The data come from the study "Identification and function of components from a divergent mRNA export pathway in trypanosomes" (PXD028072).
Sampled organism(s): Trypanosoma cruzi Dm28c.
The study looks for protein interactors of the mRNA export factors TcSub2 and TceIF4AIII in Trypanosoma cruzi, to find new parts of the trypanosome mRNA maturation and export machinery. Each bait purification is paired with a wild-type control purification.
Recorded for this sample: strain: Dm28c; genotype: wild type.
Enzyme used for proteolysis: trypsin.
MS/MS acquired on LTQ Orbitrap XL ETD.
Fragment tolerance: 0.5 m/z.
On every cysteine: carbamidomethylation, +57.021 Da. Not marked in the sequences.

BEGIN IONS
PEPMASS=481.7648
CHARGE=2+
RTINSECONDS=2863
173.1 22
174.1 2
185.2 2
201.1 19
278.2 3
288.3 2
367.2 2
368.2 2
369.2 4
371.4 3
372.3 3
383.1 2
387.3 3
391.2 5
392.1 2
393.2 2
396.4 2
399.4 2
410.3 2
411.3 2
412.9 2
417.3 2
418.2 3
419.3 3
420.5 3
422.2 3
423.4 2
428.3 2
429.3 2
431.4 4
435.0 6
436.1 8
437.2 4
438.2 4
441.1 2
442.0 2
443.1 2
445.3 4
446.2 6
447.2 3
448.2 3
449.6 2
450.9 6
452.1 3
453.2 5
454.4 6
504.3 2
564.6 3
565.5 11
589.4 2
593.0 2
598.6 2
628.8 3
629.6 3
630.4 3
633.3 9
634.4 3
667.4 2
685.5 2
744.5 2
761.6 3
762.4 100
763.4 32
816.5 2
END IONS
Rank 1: TVEELLMK (99%)
Formula: C42H75N9O14S | Calculated monoisotopic mass: 961.5154 Da | Intensity explained: 56% | Bonds covered: 6 of 7 | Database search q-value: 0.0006 | Protein match: T-complex protein 1 subunit delta (TCDM_09015, V5AR01) | Species: Trypanosoma cruzi | Neutral mass: 961.515 Da
Annotated peaks:
m/z 278.2: y2
m/z 391.2: y3
m/z 504.3: y4
m/z 633.3: y5
m/z 762.4: y6
m/z 201.1: b2
m/z 685.5: b6
m/z 816.5: b7
m/z 744.5: y6-H2O
m/z 441.1: b4-H2O
m/z 667.4: b6-H2O
m/z 173.1: a2
m/z 634.4: y5 iso1
m/z 763.4: y6 iso1